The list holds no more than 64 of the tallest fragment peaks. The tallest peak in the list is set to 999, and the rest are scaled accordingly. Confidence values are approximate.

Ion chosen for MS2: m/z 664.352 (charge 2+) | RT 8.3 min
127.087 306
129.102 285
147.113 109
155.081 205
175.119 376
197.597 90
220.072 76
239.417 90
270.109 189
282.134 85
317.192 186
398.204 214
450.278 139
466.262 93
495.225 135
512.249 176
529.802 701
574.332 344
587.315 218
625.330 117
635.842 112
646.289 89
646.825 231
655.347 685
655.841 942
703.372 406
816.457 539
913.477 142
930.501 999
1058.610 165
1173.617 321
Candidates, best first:
1. GPDKNLEKEAAR (prob. 99%)
Modified residues: none
Calculated monoisotopic mass: 1326.6892 Da
Cleavages seen: 9 of 11
Species: Cellulophaga lytica
Order not fixed by the main ion series: K8-E9
Fragment assignments: a2 127.087, b2 155.081, y1 175.119, b3 270.109, y3 317.192, b4 398.204, b5-NH3 495.225, b5 512.249, y9^2 529.802, y5 574.332, y10^2 587.315, b6 625.330, y11^2 635.842, prec-H2O^2 655.347, prec-NH3^2 655.841, y6 703.372, y7 816.457, y8-NH3 913.477, y8 930.501, y10 1173.617

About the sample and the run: Species in the dataset: Cellulophaga lytica and Pseudosulfitobacter pseudonitzschiae. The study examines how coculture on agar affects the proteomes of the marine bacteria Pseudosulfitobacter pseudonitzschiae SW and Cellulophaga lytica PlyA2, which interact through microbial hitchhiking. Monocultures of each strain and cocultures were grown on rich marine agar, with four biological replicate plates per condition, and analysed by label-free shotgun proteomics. Conditions of this sample: material: cells from agar colonies; medium: RMAR agar (1.2% agar). Proteins were proteolysed with trypsin. Instrument = Orbitrap Exploris 480; fragmentation = HCD.